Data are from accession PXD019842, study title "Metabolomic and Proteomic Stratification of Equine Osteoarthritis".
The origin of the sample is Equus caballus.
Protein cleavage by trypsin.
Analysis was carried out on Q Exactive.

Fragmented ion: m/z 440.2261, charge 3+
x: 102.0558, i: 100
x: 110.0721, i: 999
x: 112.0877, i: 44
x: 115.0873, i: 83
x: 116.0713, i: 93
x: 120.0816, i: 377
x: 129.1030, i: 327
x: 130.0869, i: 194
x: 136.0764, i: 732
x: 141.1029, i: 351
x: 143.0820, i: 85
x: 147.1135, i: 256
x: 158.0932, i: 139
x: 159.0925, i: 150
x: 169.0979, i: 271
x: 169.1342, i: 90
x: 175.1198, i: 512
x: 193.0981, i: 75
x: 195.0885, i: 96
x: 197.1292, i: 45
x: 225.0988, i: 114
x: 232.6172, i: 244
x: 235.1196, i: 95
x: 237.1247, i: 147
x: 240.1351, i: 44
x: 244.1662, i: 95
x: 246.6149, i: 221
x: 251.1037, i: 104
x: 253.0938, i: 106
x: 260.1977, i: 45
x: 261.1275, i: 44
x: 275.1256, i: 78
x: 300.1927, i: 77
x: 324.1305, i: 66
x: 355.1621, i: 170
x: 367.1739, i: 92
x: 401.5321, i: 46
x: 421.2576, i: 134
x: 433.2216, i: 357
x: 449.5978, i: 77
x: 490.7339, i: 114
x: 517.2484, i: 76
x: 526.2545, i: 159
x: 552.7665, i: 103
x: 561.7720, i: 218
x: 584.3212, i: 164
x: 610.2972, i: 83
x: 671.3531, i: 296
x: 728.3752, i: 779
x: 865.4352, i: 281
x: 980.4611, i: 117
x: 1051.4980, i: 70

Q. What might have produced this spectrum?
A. VPAADHGSYFVR (prob. 99%)

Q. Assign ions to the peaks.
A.
* 175.1198 = y(1)
* 421.2576 = y(3)
* 584.3212 = y(4)
* 671.3531 = y(5)
* 728.3752 = y(6)
* 865.4352 = y(7)
* 433.2216 = y(7)++
* 980.4611 = y(8)
* 490.7339 = y(8)++
* 1051.4980 = y(9)
* 526.2545 = y(9)++
* 561.7720 = y(10)++
* 610.2972 = y(11)++
* 197.1292 = b(2)
* 158.0932 = y(1)-NH3
* 517.2484 = y(9)-H2O++
* 552.7665 = y(10)-H2O++
* 169.1342 = a(2)
* 115.0873 = internal AA-CO
* 141.1029 = internal PA-CO
* 143.0820 = internal AA
* 169.0979 = internal PA
* 195.0885 = internal HG
* 225.0988 = internal DH-CO
* 240.1351 = internal PAA
* 251.1037 = internal SY
* 253.0938 = internal DH
* 324.1305 = internal ADH
* 355.1621 = internal PAAD
* 110.0721 = imm(H)
* 112.0877 = imm(R-NH3)
* 120.0816 = imm(F)
* 136.0764 = imm(Y)

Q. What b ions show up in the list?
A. b2.

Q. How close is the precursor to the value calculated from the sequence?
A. Calculated m/z 440.2228 implies an error of +7.5 ppm.

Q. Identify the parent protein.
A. Perilipin-4 (PLIN4, A0A3Q2LFC7), residues 1215 to 1226.

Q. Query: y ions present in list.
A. y1, y3, y4, y5, y6, y7, y8, y9, y10 and y11.